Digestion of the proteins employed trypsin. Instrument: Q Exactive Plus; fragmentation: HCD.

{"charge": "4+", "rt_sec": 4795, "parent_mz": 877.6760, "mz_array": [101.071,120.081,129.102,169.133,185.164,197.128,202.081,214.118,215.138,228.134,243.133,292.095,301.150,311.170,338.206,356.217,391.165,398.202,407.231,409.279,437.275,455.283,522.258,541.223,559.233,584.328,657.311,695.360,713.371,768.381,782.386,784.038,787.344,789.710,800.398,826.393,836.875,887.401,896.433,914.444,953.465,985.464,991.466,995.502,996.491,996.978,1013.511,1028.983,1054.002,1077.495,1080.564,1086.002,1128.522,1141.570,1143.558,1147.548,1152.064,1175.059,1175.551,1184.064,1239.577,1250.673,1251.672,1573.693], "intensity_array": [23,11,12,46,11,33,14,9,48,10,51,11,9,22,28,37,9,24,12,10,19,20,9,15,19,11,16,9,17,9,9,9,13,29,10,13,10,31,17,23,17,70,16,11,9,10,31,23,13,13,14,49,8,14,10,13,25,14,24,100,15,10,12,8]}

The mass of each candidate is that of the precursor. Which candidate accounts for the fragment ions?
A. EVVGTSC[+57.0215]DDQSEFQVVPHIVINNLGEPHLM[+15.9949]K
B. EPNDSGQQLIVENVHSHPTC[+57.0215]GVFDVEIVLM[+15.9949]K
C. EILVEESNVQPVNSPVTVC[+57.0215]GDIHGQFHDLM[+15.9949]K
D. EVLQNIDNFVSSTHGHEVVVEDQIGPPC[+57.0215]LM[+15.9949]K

Pick C, EILVEESNVQPVNSPVTVC[+57.0215]GDIHGQFHDLM[+15.9949]K. Count of matched b and y ions: 1 for A, 4 for B, 23 for C and 1 for D.

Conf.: very high
Peak assignments:
- 101.071: imm. Q
- 120.081: imm. F
- 129.102: y1-H2O
- 169.133: int PV-CO
- 197.128: int PV
- 202.081: int SN
- 214.118: int NV
- 215.138: a2
- 228.134: int VQ
- 243.133: b2
- 301.150: int SNV
- 311.170: int PVN
- 338.206: b3-H2O
- 356.217: b3
- 398.202: int PVNS
- 407.231: y3
- 437.275: b4-H2O
- 455.283: b4
- 522.258: y4
- 584.328: b5
- 657.311: y17 3+
- 695.360: b6-H2O
- 713.371: b6
- 782.386: b7-H2O
- 787.344: y13 2+
- 789.710: y21 3+
- 800.398: b7
- 836.875: y14 2+
- 887.401: y15 2+
- 896.433: b8-H2O
- 914.444: b8
- 953.465: y17-CH4SO 2+
- 985.464: y17 2+
- 991.466: y8
- 995.502: b9-H2O
- 996.491: b9-NH3
- 996.978: y18-CH4SO 2+
- 1013.511: b9
- 1028.983: y18 2+
- 1054.002: y19-CH4SO 2+
- 1077.495: y19-NH3 2+
- 1086.002: y19 2+
- 1128.522: y9
- 1141.570: b10
- 1152.064: y21-CH4SO 2+
- 1175.059: y21-H2O 2+
- 1175.551: y21-NH3 2+
- 1184.064: y21 2+
- 1239.577: y22-NH3 2+
- 1573.693: y13
Probably co-isolated: SGM[+15.9949]VLGLGTGSTAAFAVAK, charge 2, m/z 877.46; its peaks: b3 292.095, b4 391.165, y12 1080.564, y14 1250.673